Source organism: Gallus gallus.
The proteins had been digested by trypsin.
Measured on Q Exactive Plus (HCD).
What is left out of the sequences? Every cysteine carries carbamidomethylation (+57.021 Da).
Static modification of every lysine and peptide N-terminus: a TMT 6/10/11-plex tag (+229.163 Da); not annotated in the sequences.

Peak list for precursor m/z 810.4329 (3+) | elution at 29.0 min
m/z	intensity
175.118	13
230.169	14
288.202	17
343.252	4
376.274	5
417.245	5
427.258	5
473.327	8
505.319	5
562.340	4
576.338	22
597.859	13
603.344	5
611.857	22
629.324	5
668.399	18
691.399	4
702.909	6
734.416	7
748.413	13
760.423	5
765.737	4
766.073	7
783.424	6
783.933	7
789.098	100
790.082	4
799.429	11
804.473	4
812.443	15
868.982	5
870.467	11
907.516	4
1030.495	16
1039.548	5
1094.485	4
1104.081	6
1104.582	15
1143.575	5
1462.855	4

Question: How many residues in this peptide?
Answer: The peptide has 19 residues.

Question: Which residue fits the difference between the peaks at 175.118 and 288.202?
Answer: The peaks are 113.084 apart, matching leucine or isoleucine (L/I) with residue mass 113.084.

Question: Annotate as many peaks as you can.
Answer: 175.118 y_1, 230.169 cleaved tag, 288.202 y_2, 343.252 b_1, 417.245 y_3, 427.258 b_5++, 576.338 b_8++, 603.344 b_9-NH3++, 611.857 b_9++, 629.324 y_5-CH4SO, 668.399 b_10++, 748.413 b_11++, 783.933 b_12++, 789.098 precursor-CH4SO+++, 799.429 y_7-CH4SO, 812.443 b_13++, 868.982 b_14++, 870.467 y_8-CH4SO, 907.516 b_6-NH3, 1030.495 y_9-CH4SO, 1094.485 y_9, 1143.575 y_10-CH4SO

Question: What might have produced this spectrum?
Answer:
- LQRPEALNALCAGLM(ox)EELR, probability 0.99

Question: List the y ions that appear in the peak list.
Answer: y1, y2, y3 and y9.